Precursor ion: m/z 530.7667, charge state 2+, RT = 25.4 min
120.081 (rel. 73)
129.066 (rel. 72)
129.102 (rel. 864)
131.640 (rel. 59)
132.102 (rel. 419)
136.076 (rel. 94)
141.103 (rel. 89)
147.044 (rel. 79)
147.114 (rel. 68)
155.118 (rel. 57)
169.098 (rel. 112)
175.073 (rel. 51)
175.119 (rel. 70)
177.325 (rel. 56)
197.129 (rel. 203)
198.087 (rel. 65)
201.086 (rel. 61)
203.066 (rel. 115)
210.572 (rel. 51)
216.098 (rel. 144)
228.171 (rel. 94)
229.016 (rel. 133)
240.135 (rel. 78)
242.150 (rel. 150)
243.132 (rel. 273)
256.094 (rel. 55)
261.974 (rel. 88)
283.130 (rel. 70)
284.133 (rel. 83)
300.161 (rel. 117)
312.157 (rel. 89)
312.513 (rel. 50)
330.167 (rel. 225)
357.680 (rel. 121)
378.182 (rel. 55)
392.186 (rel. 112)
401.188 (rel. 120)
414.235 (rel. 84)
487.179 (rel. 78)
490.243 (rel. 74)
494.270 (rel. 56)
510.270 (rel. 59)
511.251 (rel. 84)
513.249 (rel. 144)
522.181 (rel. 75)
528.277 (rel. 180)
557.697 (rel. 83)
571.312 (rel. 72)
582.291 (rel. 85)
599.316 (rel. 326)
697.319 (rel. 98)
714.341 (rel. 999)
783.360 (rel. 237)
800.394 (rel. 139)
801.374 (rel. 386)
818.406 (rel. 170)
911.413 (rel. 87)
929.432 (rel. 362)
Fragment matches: y1 = 132.102, int DS-CO = 175.073, int SQ-H2O = 198.087, int DS = 203.066, int SQ = 216.098, b2 = 228.171, y2-H2O = 242.150, y2-NH3 = 243.132, b6²⁺ = 300.161, y3-NH3 = 330.167, b8-H2O²⁺ = 392.186, b8²⁺ = 401.188, b4 = 414.235, b5-H2O = 510.270, b5-NH3 = 511.251, b5 = 528.277, b6-NH3 = 582.291, b6 = 599.316, b7-NH3 = 697.319, b7 = 714.341, b8-H2O = 783.360, b8 = 801.374, b9 = 929.432
What it could be:
  KVGENADSQI | very high, 99%
PTMs: none
Formula: C43H73N13O18
Monoisotopic mass: 1059.5197 Da
Bonds covered: 7 of 9
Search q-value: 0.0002
Protein: Histone H1.0 (H1-0, P07305)
Protein's organism: Homo sapiens
Residues whose order the peaks leave open: K1-V2, G3-E4

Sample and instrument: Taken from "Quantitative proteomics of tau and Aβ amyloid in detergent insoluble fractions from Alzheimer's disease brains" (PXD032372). Sample: Homo sapiens. Enzyme: Lys-N. The spectra come from Orbitrap Eclipse, and fragmentation was by HCD.